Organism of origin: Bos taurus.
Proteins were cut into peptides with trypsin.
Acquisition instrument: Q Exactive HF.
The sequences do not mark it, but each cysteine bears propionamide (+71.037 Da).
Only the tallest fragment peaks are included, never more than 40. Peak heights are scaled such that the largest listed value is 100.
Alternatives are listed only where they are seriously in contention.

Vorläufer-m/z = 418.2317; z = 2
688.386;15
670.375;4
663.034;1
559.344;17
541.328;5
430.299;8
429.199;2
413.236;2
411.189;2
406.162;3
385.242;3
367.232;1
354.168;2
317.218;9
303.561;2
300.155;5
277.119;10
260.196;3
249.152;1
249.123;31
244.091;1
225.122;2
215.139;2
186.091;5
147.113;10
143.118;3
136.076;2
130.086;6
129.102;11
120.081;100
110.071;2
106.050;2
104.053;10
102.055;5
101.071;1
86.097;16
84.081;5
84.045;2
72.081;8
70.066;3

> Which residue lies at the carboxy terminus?
Lysine (K).

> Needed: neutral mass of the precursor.
From (m/z − 1.00728) × 2 we get 834.449 Da.

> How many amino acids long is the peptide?
A total of 7 residues.

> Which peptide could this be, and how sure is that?
#1 FEELGIK: secure

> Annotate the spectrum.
{"147.113": "y1", "260.196": "y2", "317.218": "y3", "430.299": "y4", "559.344": "y5", "688.386": "y6", "277.119": "b2", "406.162": "b3", "129.102": "y1-H2O", "130.086": "y1-NH3", "541.328": "y5-H2O", "670.375": "y6-H2O", "249.123": "a2", "300.155": "int ELG", "413.236": "int ELGI", "429.199": "int EELG", "84.045": "immonium E-H2O", "84.081": "immonium K-NH3", "86.097": "immonium L/I", "102.055": "immonium E", "120.081": "immonium F"}